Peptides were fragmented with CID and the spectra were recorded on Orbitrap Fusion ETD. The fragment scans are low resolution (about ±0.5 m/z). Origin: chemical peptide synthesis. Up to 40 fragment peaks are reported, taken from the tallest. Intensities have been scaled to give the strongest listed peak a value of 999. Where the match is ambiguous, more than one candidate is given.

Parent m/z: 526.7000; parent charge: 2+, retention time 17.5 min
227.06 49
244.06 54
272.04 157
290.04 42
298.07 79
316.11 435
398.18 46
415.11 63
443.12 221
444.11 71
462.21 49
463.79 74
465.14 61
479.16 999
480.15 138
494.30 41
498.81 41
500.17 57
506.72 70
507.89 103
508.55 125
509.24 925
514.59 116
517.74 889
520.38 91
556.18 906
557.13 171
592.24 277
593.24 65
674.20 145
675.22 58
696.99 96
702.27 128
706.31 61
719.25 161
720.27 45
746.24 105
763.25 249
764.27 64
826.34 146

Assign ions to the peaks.
479.16 y3; 556.18 b5-H2O; 517.74 precursor-H2O^2+; 316.11 y2; 592.24 y4; 763.25 y6; 443.12 b4-H2O; 557.13 b5-H2O M+1; 719.25 b6-H2O; 272.04 b2-H2O; 480.15 y3 M+1; 746.24 y6-NH3; 298.07 y2-H2O; 593.24 y4 M+1; 764.27 y6 M+1; 706.31 y5; 290.04 b2

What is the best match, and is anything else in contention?
EC[Carbamidomethyl]GNLYC[Carbamidomethyl]H
Reliability: firm, 99%

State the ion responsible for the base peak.
That's y3 at m/z 479.16, in other words the last 3 residues (YCH), charge 1+.